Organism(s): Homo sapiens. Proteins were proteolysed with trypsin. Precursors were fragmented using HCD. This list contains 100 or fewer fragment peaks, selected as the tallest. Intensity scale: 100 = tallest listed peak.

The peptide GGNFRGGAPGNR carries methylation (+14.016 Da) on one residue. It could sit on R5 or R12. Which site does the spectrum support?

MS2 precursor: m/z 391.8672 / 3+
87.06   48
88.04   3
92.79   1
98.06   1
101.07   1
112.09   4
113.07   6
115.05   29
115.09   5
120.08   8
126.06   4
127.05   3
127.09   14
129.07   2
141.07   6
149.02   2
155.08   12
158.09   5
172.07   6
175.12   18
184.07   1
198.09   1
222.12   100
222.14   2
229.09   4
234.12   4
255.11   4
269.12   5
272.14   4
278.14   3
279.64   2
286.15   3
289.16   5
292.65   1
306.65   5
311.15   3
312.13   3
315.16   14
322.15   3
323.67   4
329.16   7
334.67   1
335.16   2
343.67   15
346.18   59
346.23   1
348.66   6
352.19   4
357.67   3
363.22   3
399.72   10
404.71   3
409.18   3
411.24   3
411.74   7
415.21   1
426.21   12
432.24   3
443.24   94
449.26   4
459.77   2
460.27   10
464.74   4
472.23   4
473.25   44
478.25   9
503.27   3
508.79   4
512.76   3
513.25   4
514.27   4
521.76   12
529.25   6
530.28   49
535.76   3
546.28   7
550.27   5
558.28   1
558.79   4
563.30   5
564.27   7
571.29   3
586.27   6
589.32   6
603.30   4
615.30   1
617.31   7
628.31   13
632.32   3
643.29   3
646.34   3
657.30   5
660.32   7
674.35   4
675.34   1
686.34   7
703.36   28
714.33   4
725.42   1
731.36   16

y4(2+) at 222.12, y3 at 346.18 and y4 at 443.24 can be matched with the modification on R5, but not with it on R12. The peptide is GGNFR[Methyl]GGAPGNR; the site is R5.

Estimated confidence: almost certain, 99%
Peaks accounted for:
  175.12 y1
  289.16 y2
  346.18 y3
  443.24 y4
  222.12 y4(2+)
  514.27 y5
  571.29 y6
  286.15 y6(2+)
  628.31 y7
  399.72 y8(2+)
  473.25 y9(2+)
  530.28 y10(2+)
  558.79 y11(2+)
  115.05 b2
  229.09 b3
  546.28 b5
  603.30 b6
  660.32 b7
  731.36 b8
  158.09 y1-NH3
  272.14 y2-NH3
  329.16 y3-NH3
  426.21 y4-NH3
  464.74 y9-NH3(2+)
  521.76 y10-NH3(2+)
  550.27 y11-NH3(2+)
  529.25 b5-NH3
  586.27 b6-NH3
  643.29 b7-NH3
  322.15 b7-NH3(2+)
  714.33 b8-NH3
  357.67 b8-NH3(2+)
  87.06 a2
  632.32 a7
  703.36 a8
  101.07 internal-GA-CO
  127.09 internal-PG-CO
  129.07 internal-GA
  155.08 internal-PG
  172.07 internal-GN
  269.12 internal-PGN
  432.24 internal-NFR[Methyl]
  112.09 immonium R-NH3
  120.08 immonium F